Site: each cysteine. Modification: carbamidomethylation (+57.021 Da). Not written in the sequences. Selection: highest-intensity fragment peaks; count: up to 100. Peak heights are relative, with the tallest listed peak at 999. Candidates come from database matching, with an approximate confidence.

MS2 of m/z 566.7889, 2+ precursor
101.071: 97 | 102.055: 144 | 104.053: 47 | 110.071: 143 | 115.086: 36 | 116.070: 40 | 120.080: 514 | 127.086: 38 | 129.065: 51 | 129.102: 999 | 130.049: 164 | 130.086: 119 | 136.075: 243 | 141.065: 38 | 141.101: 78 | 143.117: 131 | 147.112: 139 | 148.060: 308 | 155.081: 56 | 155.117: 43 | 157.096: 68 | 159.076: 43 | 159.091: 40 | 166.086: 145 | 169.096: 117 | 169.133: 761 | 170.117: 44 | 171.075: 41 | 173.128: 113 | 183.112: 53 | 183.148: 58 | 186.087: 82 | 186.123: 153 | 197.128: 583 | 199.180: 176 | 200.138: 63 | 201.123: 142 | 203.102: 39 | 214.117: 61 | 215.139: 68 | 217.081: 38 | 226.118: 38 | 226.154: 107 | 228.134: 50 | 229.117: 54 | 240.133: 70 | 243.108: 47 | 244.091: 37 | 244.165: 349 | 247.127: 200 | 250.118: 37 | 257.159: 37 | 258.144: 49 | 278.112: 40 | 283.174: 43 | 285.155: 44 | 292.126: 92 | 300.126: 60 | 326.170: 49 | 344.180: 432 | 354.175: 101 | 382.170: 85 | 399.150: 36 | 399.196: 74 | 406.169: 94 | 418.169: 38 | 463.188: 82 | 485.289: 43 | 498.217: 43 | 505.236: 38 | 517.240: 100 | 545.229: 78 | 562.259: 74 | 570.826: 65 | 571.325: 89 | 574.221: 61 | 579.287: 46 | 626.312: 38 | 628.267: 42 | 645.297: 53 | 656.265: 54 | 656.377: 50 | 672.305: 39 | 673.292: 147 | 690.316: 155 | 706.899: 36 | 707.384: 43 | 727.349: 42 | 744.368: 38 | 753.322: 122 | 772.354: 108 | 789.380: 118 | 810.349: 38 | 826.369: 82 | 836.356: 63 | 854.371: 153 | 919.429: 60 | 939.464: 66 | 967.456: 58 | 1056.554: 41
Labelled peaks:
imm(Q)	101.071
imm(E)	102.055
a2	129.102
y1-H2O	130.049
imm(Y)	136.075
y1	148.060
b2	157.096
GGA internal	186.087
a3	186.123
b3	214.117
y2-H2O	229.117
GAN internal	243.108
y2	247.127
a4	257.159
b4	285.155
GGAN internal	300.126
y3-H2O	326.170
y3	344.180
b5-NH3	382.170
b5	399.196
NYQ internal	406.169
NYQV internal	505.236
b6-NH3	545.229
b6	562.259
b7-H2O	672.305
b7-NH3	673.292
b7	690.316
b8-NH3	772.354
b8	789.380
Call: VGGANYQVPVE
Estimated probability: 0.90
Alternative assignments: none found
Molecular formula: C50H77N13O17; Explained intensity: 39%; Cleavages seen: 9 of 10; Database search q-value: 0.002; Organism: Bacillus subtilis; Neutral mass: 1131.563 Da; Residues the ladder does not order: V1-G2

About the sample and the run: The biological material was derived from Bacillus subtilis subsp. subtilis str. 168. Recorded for this sample: strain: 168 trp+; material: cells (intracellular proteins); extract: Lys-C digest; method: Q Exactive, HCD. Which fragmentation method? HCD.